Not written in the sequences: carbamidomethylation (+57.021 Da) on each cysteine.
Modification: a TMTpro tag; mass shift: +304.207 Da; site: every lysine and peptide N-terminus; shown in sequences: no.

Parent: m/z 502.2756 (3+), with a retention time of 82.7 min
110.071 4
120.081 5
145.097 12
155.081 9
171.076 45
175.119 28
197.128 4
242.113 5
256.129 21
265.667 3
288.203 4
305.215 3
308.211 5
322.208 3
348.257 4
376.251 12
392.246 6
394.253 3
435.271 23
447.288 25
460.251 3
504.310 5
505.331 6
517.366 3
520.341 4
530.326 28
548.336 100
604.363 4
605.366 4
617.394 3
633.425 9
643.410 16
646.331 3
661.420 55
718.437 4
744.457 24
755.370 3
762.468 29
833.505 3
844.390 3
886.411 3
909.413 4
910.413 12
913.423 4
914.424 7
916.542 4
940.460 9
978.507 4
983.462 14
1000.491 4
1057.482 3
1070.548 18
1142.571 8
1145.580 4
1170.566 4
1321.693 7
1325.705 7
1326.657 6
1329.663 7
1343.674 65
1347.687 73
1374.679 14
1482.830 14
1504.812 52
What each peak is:
- y1, 175.119
- y2, 288.203
- y3, 435.271
- y8, 1000.491
- b1, 392.246
- b2, 505.331
- b7, 1070.548
- y6-NH3, 755.370
- y7-NH3, 886.411
- y8-NH3, 983.462
- precursor, 1504.812
- imm F, 120.081
- cleaved tag, 305.215
Leading candidate: SIPMTVDFIR with a sodium ion in place of a proton (+21.982 Da); the site is not settled - low, 40%; alternatively none of these - low, 60%
Measured neutral mass: 1503.805 Da

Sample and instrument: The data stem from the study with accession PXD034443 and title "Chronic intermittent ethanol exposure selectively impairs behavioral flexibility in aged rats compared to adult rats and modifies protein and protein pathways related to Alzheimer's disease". Taxon: Rattus norvegicus. Recorded for this sample: material: hippocampus; time: aged (70 weeks old at start); tmt mix: ethanol gavage and water gavage rats; fraction: 10. The digest was prepared with trypsin. Run on Q Exactive HF.